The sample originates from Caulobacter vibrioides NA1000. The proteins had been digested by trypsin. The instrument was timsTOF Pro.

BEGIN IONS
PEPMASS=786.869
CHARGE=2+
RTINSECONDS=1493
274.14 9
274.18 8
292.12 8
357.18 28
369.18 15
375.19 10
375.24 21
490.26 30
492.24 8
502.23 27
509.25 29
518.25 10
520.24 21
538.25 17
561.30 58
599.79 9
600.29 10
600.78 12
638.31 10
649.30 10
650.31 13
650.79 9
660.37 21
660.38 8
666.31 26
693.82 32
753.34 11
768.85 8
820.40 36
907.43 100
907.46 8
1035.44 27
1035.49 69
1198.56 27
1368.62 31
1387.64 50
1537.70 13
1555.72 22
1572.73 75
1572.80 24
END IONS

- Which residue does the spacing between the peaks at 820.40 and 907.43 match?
  The observed gap, 87.03, agrees with the residue mass of serine (S), 87.03.

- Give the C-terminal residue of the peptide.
  R (arginine).

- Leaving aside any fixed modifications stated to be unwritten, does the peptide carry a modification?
  Yes; carbamidomethylation on C8.

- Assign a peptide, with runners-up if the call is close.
  SVSTYQSC(cam)VADTVR (prob. 99%)

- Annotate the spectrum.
  * 274.18 = y_2 +VR
* 375.24 = y_3 +T
* 490.26 = y_4 +D
* 561.30 = y_5 +A
* 660.37 = y_6 +V
* 820.40 = y_7 +C(cam)
* 907.43 = y_8 +S
* 1035.49 = y_9 +Q
* 518.25 = y_9²⁺
* 1198.56 = y_10 +Y
* 599.79 = y_10²⁺
* 650.31 = y_11²⁺ +T
* 693.82 = y_12²⁺ +S
* 274.14 = b_3 +SVS
* 375.19 = b_4 +T
* 538.25 = b_5 +Y
* 666.31 = b_6 +Q
* 753.34 = b_7 +S
* 509.25 = y_9-H2O²⁺
* 1368.62 = y_12-H2O
* 357.18 = b_4-H2O
* 520.24 = b_5-H2O
* 638.31 = a_6
* 1572.73 = p
* 600.29 = y_10²⁺ isotope

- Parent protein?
  UrcA family protein (CCNA_03896, A0A0H3IA78), residues 128 to 141.

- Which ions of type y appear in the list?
  y2, y3, y4, y5, y6, y7, y8, y9, y10, y11 and y12.

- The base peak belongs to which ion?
  That's y_8 at m/z 907.43, in other words the last 8 residues (SCVADTVR), charge 1+.

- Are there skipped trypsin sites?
  None.